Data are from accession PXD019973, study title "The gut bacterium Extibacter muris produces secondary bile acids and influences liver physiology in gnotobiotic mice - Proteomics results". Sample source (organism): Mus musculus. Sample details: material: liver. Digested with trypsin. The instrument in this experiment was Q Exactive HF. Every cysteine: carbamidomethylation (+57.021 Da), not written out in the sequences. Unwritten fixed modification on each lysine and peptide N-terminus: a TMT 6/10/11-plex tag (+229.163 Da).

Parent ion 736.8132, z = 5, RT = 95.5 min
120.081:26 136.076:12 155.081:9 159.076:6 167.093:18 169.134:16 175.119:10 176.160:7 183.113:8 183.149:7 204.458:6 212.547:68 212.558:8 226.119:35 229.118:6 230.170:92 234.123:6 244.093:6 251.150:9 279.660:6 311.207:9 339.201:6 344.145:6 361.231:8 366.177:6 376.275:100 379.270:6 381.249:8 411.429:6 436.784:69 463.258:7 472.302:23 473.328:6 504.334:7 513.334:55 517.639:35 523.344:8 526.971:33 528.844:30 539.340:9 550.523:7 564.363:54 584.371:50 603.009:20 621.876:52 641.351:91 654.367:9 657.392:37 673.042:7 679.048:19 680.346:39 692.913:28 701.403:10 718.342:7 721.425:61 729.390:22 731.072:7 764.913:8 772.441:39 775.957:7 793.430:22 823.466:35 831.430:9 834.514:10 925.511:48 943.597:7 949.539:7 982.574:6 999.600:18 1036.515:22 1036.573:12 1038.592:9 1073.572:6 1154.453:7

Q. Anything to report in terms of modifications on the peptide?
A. Yes. Modification(s): deamidation on N8.

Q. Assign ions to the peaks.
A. 376.275 is y1 +K, 513.334 is y2 +H, 584.371 is y3 +A, 721.425 is y4 +H, 834.514 is y5 +L, 949.539 is y6 +D, 1036.573 is y7 +S, 654.367 is y10++ +SAL, 823.466 is y14++, 379.270 is b3++ +KVA, 436.784 is b4++ +D, 943.597 is b5 +A, 472.302 is b5++, 528.844 is b6++ +L, 564.363 is b7++ +A, 621.876 is b8++ +N[Deamidated], 657.392 is b9++ +A, 692.913 is b10++ +A, 526.971 is b12+++ +GH, 603.009 is b14+++ +LD, 641.351 is b15+++ +D, 679.048 is b16+++ +L, 155.081 is internal PG, 159.076 is internal SA, 226.119 is internal PGA, 229.118 is internal LD, 251.150 is internal HL, 339.201 is internal LPGA, 344.145 is internal LDD, 366.177 is internal HLD, 230.170 is tag ion

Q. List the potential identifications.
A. KVADALAN[Deamidated]AAGHLDDLPGALSALSDLHAHK
Confidence: almost certain, 99%

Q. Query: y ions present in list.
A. y1, y2, y3, y4, y5, y6, y7, y10 and y14.